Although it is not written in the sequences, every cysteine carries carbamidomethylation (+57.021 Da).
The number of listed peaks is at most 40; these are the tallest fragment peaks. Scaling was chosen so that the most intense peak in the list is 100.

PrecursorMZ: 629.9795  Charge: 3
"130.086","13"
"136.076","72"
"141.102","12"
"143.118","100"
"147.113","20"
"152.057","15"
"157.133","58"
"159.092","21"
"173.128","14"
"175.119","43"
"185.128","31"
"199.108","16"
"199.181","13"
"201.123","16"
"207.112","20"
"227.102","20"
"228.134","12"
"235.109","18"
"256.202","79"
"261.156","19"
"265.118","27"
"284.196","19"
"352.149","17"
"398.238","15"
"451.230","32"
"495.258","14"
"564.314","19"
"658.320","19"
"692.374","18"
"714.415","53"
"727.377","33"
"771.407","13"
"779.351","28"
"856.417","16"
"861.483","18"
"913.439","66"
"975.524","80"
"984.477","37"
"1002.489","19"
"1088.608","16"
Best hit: AISFVGSNQAGEYIFER
Conf.: very strong
PTMs: none
Chemical formula: C85H126N22O27
Calculated mass: 1886.9163 Da
Mass error: +0.2 ppm
Matched intensity: 35%
Bond coverage: 8 of 16
Organism: Mus musculus
Precursor neutral mass: 1886.917 Da
Identified fragments: 136.076 [immonium Y], 157.133 [a2], 175.119 [y1], 185.128 [b2], 451.230 [y3], 564.314 [y4], 727.377 [y5], 856.417 [y6], 913.439 [y7], 984.477 [y8]

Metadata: The sample derives from Mus musculus. Experimental condition: strain: NOD; material: pancreatic islets. Protein cleavage by trypsin. Instrument: timsTOF. The peak lists were processed by MaxQuant, which moves fragments of known charge to their 1+ m/z.